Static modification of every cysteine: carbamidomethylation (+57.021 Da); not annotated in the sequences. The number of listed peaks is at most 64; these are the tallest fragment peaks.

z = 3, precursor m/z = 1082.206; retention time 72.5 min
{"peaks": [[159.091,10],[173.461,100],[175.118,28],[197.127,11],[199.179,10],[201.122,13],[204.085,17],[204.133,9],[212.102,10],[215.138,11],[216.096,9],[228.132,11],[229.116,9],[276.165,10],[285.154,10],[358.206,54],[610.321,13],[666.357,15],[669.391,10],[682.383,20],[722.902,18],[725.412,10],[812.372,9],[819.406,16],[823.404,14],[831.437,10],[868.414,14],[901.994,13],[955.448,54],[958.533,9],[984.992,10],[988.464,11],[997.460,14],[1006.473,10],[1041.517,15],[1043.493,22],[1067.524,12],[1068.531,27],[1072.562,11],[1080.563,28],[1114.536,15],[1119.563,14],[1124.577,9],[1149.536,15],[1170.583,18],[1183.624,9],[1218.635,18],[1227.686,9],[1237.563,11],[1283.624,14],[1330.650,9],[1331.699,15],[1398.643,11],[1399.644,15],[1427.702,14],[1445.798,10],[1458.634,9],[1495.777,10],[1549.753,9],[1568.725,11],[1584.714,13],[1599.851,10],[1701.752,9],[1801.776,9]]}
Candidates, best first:
- KKYPTDGSEIVLLTDGEDNTISSCFDLVK 90%
Matched intensity: 26%; Backbone bonds with an ion: 12 of 28; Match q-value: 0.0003; Order not fixed by the main ion series: K1-E9, T14-D15, G16-E17, N19-T20, S23-V28
Identified fragments:
b12++	666.36
b13++	722.90
y7	868.41
y8	955.45
b9-H2O	988.46
b9	1006.47
y9	1068.53
b10	1119.56
b11	1218.64
y11	1283.62
b12	1331.70
y12	1398.64
y12 13C	1399.64
b28++	1549.75
y14	1584.71

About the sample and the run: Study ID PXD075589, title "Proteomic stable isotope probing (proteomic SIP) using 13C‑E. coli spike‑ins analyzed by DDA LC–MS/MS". Sample details: organism: mouse gut microbiome with Escherichia coli spike-in; material: feces peptides spiked with E. coli peptides; treatment: 13C-labeled E. coli peptide spike-in; dose: 50 atom% 13C. Digestion: trypsin. Instrument and fragmentation method: Orbitrap Fusion, HCD.